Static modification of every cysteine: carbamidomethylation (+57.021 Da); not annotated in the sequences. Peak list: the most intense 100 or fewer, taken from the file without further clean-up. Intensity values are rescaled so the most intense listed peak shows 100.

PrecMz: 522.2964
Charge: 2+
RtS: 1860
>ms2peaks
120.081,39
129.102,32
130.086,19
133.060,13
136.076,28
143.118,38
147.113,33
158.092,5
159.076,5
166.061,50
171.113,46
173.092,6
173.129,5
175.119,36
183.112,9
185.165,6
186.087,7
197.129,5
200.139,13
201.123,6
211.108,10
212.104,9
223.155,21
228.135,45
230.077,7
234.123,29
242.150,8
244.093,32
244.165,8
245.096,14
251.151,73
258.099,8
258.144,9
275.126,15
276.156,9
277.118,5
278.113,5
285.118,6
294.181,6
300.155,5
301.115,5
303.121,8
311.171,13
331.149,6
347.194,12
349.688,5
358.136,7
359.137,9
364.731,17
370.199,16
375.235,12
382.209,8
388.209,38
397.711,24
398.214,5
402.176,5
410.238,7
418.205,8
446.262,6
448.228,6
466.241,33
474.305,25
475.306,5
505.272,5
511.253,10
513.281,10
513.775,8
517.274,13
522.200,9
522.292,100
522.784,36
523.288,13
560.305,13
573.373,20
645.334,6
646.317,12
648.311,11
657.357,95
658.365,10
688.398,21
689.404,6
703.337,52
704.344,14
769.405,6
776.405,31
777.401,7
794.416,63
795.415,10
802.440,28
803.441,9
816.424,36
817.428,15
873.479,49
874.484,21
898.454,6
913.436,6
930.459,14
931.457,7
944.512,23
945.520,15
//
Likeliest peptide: VAANDVVSIR (prob. 99%)
Matched intensity: 20%; Cleavages seen: 8 of 9; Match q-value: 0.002; Measured neutral mass: 1042.578 Da; Residues whose order the peaks leave open: S8-I9
Assigned peaks: 143.118 -> a2 | 158.092 -> y1-NH3 | 171.113 -> b2 | 175.119 -> y1 | 242.150 -> b3 | 301.115 -> int(AND) | 375.235 -> y3 | 474.305 -> y4 | 475.306 -> y4 M+1 | 573.373 -> y5 | 688.398 -> y6 | 689.404 -> y6 M+1 | 802.440 -> y7 | 803.441 -> y7 M+1 | 873.479 -> y8 | 874.484 -> y8 M+1 | 944.512 -> y9 | 945.520 -> y9 M+1

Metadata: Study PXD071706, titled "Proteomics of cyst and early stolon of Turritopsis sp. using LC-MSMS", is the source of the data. Sample details: organism: Turritopsis sp; material: cyst; treatment: mechanical injury. Proteins were digested with trypsin. Precursors were fragmented using HCD; instrument: LTQ Orbitrap.